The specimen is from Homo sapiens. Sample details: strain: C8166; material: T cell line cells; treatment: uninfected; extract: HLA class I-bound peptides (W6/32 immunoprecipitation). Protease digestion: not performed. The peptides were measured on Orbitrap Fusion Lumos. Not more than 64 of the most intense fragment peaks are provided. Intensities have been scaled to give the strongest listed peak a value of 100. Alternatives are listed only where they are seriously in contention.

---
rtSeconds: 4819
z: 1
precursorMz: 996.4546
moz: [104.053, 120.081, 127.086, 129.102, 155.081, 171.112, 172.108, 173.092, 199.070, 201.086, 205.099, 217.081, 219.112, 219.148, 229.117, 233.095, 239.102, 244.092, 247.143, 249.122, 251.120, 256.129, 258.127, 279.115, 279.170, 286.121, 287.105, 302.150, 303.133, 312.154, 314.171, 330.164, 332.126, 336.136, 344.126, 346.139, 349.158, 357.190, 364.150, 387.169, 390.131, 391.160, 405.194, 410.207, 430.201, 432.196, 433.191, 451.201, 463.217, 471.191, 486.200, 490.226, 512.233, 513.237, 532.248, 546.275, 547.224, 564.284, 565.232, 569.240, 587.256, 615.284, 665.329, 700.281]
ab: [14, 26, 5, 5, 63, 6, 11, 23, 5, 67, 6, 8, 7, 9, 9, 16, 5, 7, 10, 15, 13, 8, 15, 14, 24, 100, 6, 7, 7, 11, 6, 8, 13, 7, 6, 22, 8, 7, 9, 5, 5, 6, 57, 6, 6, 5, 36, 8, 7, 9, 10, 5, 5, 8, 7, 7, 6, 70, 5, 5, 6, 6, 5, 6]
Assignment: AEMTPGMFL
Reliability: very high
PTMs: none | Molecular formula: C44H69N9O13S2 | Mass error: +1.7 ppm | Bonds covered: 5 of 8 | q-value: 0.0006 | Taxon: Homo sapiens | Precursor neutral mass: 995.447 Da
Peak labels: 104.05 -> immonium M, 120.08 -> immonium F, 173.09 -> a2, 201.09 -> b2, 256.13 -> internal-TPG, 279.17 -> y2, 286.12 -> internal-PGM, 332.13 -> b3, 336.14 -> internal-GMF, 387.17 -> internal-MTPG, 410.21 -> y3, 433.19 -> internal-PGMF, 564.28 -> y5, 569.24 -> b6-H2O, 665.33 -> y6, 700.28 -> b7-H2O